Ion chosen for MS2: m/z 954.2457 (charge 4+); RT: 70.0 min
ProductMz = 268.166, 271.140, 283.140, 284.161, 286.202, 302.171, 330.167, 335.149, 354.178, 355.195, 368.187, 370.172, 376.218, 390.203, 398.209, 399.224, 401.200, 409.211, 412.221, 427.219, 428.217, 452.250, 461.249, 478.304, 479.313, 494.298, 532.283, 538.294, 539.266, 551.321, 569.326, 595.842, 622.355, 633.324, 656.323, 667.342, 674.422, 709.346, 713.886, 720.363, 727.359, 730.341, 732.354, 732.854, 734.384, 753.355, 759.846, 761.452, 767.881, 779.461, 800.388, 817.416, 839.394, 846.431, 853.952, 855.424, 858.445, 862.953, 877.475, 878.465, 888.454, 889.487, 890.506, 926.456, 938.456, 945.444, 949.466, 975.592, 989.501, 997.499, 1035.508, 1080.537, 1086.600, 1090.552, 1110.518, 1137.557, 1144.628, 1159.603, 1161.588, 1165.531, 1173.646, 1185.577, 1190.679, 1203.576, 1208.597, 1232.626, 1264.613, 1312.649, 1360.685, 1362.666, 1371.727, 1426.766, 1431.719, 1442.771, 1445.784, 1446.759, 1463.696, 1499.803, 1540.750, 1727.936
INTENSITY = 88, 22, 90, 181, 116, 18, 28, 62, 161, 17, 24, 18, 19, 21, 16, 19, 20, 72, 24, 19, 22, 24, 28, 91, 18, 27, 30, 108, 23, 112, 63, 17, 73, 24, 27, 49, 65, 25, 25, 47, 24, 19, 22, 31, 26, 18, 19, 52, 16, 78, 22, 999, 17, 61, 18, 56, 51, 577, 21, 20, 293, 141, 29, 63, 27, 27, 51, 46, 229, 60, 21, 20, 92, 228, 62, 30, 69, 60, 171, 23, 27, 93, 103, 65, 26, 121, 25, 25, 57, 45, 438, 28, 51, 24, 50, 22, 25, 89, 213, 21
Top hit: TTVPVAPLPVSGAPASPNAPVTETQAQAATTAPSTAANTR (secure)
Mods: none; Mass error: -0.2 ppm; Bonds covered: 21 of 39; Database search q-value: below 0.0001; From protein: Tetratricopeptide repeat protein (MXAN_3438, Q1D6T8); Location: 10-49
Labelled peaks: 268.166: int. PVA; 271.140: int. AQA; 283.140: int. PNA; 284.161: b3-H2O; 302.171: b3; 330.167: int. VTE; 370.172: int. ASPN; 390.203: y3; 399.224: b4; 409.211: y8²⁺; 412.221: int. PVSGA; 427.219: int. PVTE; 428.217: int. PSTAA; 461.249: y4; 478.304: int. PVAPL; 494.298: int. PLPVS; 532.283: y5; 551.321: b6-H2O; 569.326: b6; 633.324: y6; 656.323: int. PVTETQ; 720.363: y7; 761.452: b8-H2O; 779.461: b8; 800.388: y8-NH3; 817.416: y8; 888.454: y9; 975.592: b10; 989.501: y10; 1035.508: y21-NH3²⁺; 1090.552: y11; 1161.588: y12; 1190.679: b13; 1232.626: y13; 1312.649: y27²⁺; 1360.685: y14; 1431.719: y15; 1445.784: b16; 1727.936: b19

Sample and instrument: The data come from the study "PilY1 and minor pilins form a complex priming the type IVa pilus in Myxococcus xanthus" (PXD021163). Species of origin: Myxococcus xanthus DK 1622. Recorded for this sample: strain: DK1622 derivative. Proteins were digested with trypsin. Spectra were acquired on Q Exactive.